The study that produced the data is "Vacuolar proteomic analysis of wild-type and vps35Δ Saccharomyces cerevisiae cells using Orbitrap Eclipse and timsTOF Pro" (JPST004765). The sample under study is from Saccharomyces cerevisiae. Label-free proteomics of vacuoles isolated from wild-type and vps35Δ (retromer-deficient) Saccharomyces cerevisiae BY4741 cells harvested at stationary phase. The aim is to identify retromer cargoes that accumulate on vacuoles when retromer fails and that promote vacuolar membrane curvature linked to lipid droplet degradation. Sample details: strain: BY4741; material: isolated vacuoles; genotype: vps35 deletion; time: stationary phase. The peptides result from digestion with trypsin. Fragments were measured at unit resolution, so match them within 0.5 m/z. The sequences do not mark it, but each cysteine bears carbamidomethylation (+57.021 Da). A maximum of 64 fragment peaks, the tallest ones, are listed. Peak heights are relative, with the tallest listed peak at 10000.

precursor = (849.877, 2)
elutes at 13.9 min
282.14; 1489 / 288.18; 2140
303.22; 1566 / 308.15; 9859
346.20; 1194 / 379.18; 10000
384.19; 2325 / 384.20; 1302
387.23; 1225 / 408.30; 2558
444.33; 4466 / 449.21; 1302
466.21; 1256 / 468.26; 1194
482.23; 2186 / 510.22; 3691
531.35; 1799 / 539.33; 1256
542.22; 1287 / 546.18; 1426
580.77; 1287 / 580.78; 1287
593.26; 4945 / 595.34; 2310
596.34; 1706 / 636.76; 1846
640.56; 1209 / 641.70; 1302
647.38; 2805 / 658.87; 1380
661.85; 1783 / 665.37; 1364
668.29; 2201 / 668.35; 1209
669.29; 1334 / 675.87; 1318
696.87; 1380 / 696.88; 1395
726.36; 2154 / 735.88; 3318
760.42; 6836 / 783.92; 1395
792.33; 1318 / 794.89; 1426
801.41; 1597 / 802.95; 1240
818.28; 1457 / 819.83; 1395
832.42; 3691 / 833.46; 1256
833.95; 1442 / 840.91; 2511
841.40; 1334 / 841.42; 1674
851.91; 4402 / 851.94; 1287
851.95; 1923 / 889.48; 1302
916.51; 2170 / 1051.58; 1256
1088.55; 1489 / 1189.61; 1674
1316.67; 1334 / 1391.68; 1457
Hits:
1. FCAMTGDGVNDSPSLK (secure)
Elemental formula: C70H111N19O26S2
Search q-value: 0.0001
Stretches of unproven order: F1-C2, G8-V9, N10-D11, P13-K16
Peak labels:
- 379.18: b3
- 308.15: b2
- 760.42: y7
- 593.26: b5-H2O
- 444.33: y4
- 510.22: b4
- 840.91: precursor-H2O++
- 595.34: y12++
- 668.29: b6
- 482.23: a4
- 916.51: y9
- 531.35: y5
- 1189.61: y12
- 1088.55: y11
- 1391.68: y14